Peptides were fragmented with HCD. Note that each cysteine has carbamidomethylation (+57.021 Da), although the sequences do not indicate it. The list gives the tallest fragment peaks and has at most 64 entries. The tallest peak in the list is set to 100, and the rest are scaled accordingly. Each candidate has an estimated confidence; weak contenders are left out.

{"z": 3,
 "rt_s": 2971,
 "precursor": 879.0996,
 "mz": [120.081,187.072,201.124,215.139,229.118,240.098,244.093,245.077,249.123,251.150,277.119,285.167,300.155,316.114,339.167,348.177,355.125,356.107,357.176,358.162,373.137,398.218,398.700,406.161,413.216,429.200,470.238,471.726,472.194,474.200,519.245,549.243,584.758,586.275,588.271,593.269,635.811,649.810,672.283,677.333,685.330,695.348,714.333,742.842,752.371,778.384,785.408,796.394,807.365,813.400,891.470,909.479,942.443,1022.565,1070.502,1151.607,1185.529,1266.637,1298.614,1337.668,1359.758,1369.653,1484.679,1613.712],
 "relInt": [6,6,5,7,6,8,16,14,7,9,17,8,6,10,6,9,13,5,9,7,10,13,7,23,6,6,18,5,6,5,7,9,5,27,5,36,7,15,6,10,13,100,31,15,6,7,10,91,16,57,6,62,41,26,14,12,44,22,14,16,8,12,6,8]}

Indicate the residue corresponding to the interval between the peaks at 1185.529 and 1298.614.
A gap of 113.085 fits leucine or isoleucine (L/I), residue mass 113.084.

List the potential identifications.
RQWDQVEQDLADELITPQGHEK, 99%

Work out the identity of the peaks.
695.348 (y6), 796.394 (y7), 909.479 (y8), 813.400 (b6), 1185.529 (b9), 942.443 (b7), 593.269 (b9^2), 714.333 (b5), 586.275 (b4), 1022.565 (y9), 1266.637 (y11), 470.238 (y4), 807.365 (b13^2), 244.093 (internal DQ), 1337.668 (y12), 742.842 (b12^2), 649.810 (b10^2), 1070.502 (b8), 245.077 (internal DE), 1298.614 (b10), 355.125 (internal EQD-H2O), 685.330 (b11^2), 1151.607 (y10), 1369.653 (b11), 373.137 (internal EQD), 785.408 (a6), 316.114 (internal ADE), 677.333 (y6-H2O), 357.176 (internal QVE), 549.243 (internal PQGHE), 348.177 (y6^2), 1613.712 (b13), 285.167 (b2), 778.384 (y7-H2O), 215.139 (internal IT), 358.162 (internal DEL), 398.700 (y7^2), 229.118 (internal VE), 300.155 (internal DLA), 339.167 (internal QVE-H2O), 1484.679 (b12), 187.072 (internal AD), 413.216 (y3), 429.200 (internal LADE), 891.470 (y8-H2O), 584.758 (b9-NH3^2), 471.726 (b7^2), 201.124 (internal VE-CO)